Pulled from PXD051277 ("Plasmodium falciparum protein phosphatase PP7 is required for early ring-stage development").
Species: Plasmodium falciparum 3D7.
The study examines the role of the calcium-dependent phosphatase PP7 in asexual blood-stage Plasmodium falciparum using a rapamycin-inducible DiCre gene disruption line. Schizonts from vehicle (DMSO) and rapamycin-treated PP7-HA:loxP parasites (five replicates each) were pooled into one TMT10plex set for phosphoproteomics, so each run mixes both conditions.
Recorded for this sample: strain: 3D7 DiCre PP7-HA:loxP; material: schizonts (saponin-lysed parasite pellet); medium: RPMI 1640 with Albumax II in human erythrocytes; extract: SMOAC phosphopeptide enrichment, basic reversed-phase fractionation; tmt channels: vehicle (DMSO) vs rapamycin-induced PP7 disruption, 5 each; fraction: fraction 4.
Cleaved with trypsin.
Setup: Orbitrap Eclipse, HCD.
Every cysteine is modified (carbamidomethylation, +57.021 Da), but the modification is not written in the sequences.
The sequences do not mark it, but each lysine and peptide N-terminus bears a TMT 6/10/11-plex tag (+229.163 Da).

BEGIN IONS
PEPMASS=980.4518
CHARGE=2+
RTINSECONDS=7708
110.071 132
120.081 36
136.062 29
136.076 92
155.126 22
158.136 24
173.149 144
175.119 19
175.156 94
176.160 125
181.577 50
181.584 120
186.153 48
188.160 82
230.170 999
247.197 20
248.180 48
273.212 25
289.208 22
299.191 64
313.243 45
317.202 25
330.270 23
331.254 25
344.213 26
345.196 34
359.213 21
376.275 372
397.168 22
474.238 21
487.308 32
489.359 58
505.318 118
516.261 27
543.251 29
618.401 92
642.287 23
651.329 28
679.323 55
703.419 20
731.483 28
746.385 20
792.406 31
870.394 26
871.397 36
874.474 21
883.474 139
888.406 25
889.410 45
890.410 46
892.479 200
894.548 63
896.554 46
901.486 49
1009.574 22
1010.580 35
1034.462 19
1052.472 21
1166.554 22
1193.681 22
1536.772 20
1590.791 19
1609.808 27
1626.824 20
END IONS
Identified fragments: 136.076 is Y immonium, 230.170 is cleaved tag, 376.275 is y1, 397.168 is b1, 487.308 is y2-H2O, 505.318 is y2, 618.401 is y3, 731.483 is y4, 894.548 is y5, 1009.574 is y6
Suggested sequence: S[Phospho]CNS[Phospho]IDYIIEK [very strong, 98%]
Elemental formula: C73[13C]8H134N16[15N]2O31P2S
Explained intensity: 43%
Order not fixed by the main ion series: C2-I5